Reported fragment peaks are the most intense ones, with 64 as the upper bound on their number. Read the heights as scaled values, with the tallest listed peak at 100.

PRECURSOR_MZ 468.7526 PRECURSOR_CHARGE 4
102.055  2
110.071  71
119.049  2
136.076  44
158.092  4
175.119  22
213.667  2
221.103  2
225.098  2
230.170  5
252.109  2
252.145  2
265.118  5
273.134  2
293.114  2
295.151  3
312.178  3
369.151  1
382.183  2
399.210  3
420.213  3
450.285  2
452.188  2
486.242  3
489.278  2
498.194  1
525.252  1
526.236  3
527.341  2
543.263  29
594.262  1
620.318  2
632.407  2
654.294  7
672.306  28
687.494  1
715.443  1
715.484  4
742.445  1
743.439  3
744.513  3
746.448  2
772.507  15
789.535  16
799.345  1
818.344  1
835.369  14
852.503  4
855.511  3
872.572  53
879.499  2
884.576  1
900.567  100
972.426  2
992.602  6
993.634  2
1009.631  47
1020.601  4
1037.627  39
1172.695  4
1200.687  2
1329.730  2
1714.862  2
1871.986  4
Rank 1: [+229.1629]-AGK[+229.1629]GQHYEGSSHR
Match probability: 99%
Mods: a TMT 6/10/11-plex tag on the N-terminus and a TMT 6/10/11-plex tag on K3
Molecular formula: C74[13C]8H128N24[15N]2O24
Precursor mass error: +0.5 ppm
Explained intensity: 88%
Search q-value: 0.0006
Residues whose order the peaks leave open: A1-K3
Fragment matches: y1 = 175.119, y2 = 312.178, y3 = 399.210, y4 = 486.242, y5 = 543.263, y6 = 672.306, y7 = 835.369, y8 = 972.426, b3 = 715.484, b4 = 772.507, b5 = 900.567, b6 = 1037.627, b7 = 1200.687, b8 = 1329.730, y1-NH3 = 158.092, y2-NH3 = 295.151, y3-NH3 = 382.183, y5-H2O = 525.252, y5-NH3 = 526.236, y6-H2O = 654.294, y7-NH3 = 818.344, b6-NH3 = 1020.601, a3 = 687.494, a4 = 744.513, a5 = 872.572, a6 = 1009.631, a7 = 1172.695, precursor = 1871.986, int. SH = 225.098, int. YE-CO = 265.118, int. YE = 293.114, int. GSSH = 369.151, E immonium = 102.055, H immonium = 110.071, Y immonium = 136.076, whole tag = 230.170

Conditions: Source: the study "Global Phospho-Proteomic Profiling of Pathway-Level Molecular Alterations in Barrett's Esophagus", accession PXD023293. The sample derives from Homo sapiens. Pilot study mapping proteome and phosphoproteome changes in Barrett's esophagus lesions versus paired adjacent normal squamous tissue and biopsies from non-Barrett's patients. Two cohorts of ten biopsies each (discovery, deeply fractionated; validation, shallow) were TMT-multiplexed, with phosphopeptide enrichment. Sample conditions: material: esophageal biopsy; multiplexed: Barrett's esophagus, paired adjacent normal and non-Barrett's control biopsies. Digested with trypsin. MS/MS acquired on Q Exactive HF-X. Where isotope peaks gave a fragment's charge, it was converted to its singly charged m/z.